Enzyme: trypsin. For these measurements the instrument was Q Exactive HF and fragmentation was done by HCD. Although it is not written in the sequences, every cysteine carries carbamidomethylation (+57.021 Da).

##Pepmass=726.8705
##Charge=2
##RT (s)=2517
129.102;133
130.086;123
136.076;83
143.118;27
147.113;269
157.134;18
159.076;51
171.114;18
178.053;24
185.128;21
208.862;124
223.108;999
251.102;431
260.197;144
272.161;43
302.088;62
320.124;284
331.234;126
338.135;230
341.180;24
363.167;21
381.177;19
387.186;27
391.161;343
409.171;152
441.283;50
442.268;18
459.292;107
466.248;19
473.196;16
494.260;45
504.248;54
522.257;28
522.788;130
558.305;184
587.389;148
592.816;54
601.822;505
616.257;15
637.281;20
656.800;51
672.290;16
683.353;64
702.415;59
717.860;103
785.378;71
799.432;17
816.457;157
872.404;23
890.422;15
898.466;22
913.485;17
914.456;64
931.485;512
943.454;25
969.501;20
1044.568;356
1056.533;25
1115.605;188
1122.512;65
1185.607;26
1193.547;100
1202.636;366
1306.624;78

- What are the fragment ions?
  y1 (147.113) | y2 (260.197) | y3 (331.234) | y4 (459.292) | y5 (587.389) | y6 (702.415) | y7 (816.457) | y8 (931.485) | y8++ (466.248) | y9 (1044.568) | y9++ (522.788) | y10 (1115.605) | y10++ (558.305) | y11 (1202.636) | y11++ (601.822) | y12++ (683.353) | b2 (251.102) | b3 (338.135) | b4 (409.171) | b5 (522.257) | b6 (637.281) | b10 (1122.512) | b11 (1193.547) | b12 (1306.624) | y1-H2O (129.102) | y1-NH3 (130.086) | y4-H2O (441.283) | y4-NH3 (442.268) | y7-NH3 (799.432) | y8-NH3 (914.456) | y11-NH3 (1185.607) | y11-H2O++ (592.816) | b3-H2O (320.124) | b4-H2O (391.161) | b5-H2O (504.248) | a2 (223.108) | a4 (381.177) | a5 (494.260) | precursor-H2O++ (717.860) | internal-AL-CO (157.134) | internal-SA (159.076) | internal-AL (185.128) | internal-SAL (272.161) | internal-SALD (387.186) | internal-DNDK (473.196) | immonium Y (136.076)

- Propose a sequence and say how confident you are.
  * SYSALDNDKQALK | 99%

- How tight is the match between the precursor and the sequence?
  Theoretical m/z 726.8701; mass error +0.6 ppm.